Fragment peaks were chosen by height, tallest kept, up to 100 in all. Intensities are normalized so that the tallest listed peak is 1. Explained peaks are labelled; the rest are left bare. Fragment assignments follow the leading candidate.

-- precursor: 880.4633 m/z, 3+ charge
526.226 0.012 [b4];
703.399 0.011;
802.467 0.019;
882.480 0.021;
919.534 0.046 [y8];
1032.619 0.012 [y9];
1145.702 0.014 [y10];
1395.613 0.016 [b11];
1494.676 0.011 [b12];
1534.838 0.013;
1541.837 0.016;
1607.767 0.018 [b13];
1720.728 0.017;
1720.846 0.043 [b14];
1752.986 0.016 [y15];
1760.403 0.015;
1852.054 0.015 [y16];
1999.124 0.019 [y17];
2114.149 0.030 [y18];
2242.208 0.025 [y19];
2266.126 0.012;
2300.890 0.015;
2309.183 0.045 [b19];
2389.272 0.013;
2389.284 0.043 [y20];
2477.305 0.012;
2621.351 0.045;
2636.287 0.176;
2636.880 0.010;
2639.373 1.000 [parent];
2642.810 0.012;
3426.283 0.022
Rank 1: YSFQDFVSHFHVLLPQHIIPSK
Confidence: almost certain, 99%
PTMs: none
Chemical formula: C127H183N31O31
Mass error: -0.6 ppm
Intensity explained: 76%
Cleavages seen: 11 of 21
Protein's organism: Mus musculus
Measured neutral mass: 2638.368 Da

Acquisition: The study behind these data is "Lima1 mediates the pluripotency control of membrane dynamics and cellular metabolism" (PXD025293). Taxonomy: Mus musculus. Recorded for this sample: treatment: proximity-dependent biotinylation of Lima1 interactors; extract: anti-biotin antibody enrichment of biotinylated peptides. The protease here was trypsin. Instrument of acquisition: timsTOF Pro. Processing: isotope clusters collapsed and converted to charge 1; other peaks left as measured.